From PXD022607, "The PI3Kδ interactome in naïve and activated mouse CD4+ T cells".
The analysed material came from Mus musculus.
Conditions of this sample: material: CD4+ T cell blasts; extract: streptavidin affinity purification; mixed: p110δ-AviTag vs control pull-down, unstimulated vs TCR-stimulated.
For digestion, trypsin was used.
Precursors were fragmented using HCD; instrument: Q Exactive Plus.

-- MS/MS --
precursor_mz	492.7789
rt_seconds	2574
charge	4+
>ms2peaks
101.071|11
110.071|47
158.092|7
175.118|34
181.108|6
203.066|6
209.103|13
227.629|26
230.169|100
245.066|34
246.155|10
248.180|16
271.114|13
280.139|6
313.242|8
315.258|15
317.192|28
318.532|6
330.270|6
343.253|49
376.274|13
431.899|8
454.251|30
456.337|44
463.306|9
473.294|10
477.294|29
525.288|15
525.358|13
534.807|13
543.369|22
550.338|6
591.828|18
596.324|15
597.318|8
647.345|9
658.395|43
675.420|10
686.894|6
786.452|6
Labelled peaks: 175.118 y1 +R | 246.155 y2 +A | 317.192 y3 +A | 454.251 y4 +H | 227.629 y4²⁺ | 525.288 y5 +A | 596.324 y6 +A | 477.294 y7²⁺ +K[TMT6plex] | 318.532 y7³⁺ | 534.807 y8²⁺ +D | 591.828 y9²⁺ +N | 343.253 b1 +[TMT6plex]-L | 456.337 b2 +L | 543.369 b3 +S | 658.395 b4 +D | 786.452 b5 +Q | 686.894 b8²⁺ +NDK[TMT6plex] | 158.092 y1-NH3 | 647.345 y10-NH3²⁺ | 525.358 b3-H2O | 315.258 a1 | 181.108 int AH-CO | 203.066 int SD | 209.103 int AH | 280.139 int AAH | 473.294 int DK[TMT6plex] | 101.071 imm(Q) | 110.071 imm(H) | 230.169 cleaved tag
Proposed peptides:
1. [TMT6plex]-LLSDQNDK[TMT6plex]AAHAAR | 0.99
Calculated monoisotopic mass: 1967.0954 Da
Intensity explained: 83%
Cleavages seen: 13 of 13
From protein: Lamin-B2 (Lmnb2, P21619)
Protein positions: 269-282
Observed mass: 1967.086 Da
Residues whose order the peaks leave open: none